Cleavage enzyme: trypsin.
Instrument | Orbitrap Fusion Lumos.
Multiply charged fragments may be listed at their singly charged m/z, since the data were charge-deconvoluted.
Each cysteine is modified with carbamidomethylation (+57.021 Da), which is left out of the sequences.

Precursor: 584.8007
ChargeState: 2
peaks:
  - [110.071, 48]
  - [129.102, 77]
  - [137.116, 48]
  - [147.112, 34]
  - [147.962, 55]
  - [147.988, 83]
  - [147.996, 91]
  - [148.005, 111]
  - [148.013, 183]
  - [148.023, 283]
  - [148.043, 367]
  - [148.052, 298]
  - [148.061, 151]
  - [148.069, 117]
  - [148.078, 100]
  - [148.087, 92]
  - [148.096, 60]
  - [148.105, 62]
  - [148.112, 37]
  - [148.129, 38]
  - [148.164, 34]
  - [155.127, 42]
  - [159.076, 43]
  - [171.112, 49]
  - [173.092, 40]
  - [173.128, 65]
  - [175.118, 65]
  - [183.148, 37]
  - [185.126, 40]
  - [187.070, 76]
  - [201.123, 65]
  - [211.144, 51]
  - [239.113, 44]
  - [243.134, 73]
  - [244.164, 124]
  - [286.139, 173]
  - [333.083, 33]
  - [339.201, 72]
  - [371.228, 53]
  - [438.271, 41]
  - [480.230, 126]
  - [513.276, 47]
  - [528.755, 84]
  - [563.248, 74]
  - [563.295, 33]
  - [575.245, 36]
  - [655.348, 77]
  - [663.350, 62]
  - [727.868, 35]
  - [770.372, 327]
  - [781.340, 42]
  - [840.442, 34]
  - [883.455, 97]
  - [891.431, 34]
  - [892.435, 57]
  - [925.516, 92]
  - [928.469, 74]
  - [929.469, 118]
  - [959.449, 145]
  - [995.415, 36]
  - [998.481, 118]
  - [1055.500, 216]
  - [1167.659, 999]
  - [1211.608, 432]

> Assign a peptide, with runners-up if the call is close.
LGDIDAATEQK[Label:13C(6)15N(2)] [99%]

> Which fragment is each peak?
155.127: y1, 513.276: y4, 655.348: y6, 770.372: y7, 883.455: y8, 998.481: y9, 1055.500: y10, 171.112: b2, 286.139: b3, 137.116: y1-H2O

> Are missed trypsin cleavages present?
The peptide contains none.

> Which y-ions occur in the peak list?
y1, y4, y6, y7, y8, y9 and y10.